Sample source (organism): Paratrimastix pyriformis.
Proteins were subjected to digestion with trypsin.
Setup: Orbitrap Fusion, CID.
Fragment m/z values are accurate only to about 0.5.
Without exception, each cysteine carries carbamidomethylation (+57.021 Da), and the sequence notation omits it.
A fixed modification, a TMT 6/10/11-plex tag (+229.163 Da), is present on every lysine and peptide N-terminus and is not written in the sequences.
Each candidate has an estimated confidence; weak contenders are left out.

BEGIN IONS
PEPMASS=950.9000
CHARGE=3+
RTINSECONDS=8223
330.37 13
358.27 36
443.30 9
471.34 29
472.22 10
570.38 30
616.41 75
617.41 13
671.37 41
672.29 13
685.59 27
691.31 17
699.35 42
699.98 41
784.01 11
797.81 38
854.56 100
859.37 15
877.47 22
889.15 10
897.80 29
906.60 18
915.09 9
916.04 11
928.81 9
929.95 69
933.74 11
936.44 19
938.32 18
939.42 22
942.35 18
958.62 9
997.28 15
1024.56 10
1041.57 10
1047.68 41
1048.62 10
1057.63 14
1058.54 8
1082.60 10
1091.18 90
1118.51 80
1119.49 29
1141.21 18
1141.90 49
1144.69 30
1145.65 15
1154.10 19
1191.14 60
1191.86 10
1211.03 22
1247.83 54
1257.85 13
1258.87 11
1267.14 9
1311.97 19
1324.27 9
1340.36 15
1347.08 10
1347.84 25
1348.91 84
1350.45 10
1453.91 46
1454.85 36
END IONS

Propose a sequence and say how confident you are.
  QIVTPASNKPVISVVQDALLGSR (prob. 99%)

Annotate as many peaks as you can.
616.41 y6; 859.37 y8; 958.62 y9; 1057.63 y10; 1144.69 y11; 1453.91 y14; 1141.21 y20++; 1191.14 y21++; 358.27 b1; 471.34 b2; 570.38 b3; 671.37 b4; 699.35 b9++; 797.81 b11++; 897.80 b13++; 1118.51 b17++; 938.32 b14-H2O++; 443.30 a2; 1257.85 y12 or b20-H2O++; 472.22 b2 iso1; 617.41 y6 iso1; 672.29 b4 iso1; 1058.54 y10 iso1; 1145.65 y11 iso1; 1454.85 y14 iso1

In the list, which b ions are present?
b1, b2, b3, b4, b9, b11, b13 and b17.

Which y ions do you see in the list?
y6, y8, y9, y10, y11, y14, y20 and y21.